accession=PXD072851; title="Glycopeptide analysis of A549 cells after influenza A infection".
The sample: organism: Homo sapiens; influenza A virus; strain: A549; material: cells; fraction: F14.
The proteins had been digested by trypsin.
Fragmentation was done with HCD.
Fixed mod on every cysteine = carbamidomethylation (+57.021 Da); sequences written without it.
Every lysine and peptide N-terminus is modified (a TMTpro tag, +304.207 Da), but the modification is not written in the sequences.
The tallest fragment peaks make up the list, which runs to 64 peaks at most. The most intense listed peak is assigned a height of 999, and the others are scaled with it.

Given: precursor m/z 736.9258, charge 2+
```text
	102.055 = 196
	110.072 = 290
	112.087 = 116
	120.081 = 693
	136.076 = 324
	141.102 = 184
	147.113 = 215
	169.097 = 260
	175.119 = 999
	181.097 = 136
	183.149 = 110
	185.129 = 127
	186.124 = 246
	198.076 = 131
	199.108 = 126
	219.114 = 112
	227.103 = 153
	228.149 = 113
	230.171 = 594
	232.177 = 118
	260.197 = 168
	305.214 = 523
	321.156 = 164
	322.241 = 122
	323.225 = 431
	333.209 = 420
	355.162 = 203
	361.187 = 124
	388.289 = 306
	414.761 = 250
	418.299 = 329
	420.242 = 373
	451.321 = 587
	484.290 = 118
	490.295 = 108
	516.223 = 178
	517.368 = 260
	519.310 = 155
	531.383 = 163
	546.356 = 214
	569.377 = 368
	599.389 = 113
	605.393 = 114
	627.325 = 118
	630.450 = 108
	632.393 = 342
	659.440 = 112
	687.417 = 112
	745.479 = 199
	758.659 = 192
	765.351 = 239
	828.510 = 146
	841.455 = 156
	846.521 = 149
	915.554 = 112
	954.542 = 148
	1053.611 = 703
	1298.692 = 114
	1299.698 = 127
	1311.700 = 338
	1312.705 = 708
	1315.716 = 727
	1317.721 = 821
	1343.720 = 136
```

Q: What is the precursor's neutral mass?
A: Take the m/z, subtract 1.00728, multiply what remains by 2, and you get 1471.837 Da.

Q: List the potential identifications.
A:
1. DVLLTAFAYR (99%)

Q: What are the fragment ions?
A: 175.119 is y1 | 627.325 is y5 | 841.455 is y7 | 954.542 is y8 | 1053.611 is y9 | 420.242 is b1 | 519.310 is b2 | 632.393 is b3 | 745.479 is b4 | 846.521 is b5 | 321.156 is y2-NH3 | 828.510 is b5-H2O | 112.087 is imm R-NH3 | 120.081 is imm F | 136.076 is imm Y | 305.214 is whole tag

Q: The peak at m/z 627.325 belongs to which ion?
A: m/z: 627.325 | Ion: y5 | Description: the last 5 residues (AFAYR), charge 1+

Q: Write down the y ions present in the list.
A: y1, y5, y7, y8 and y9.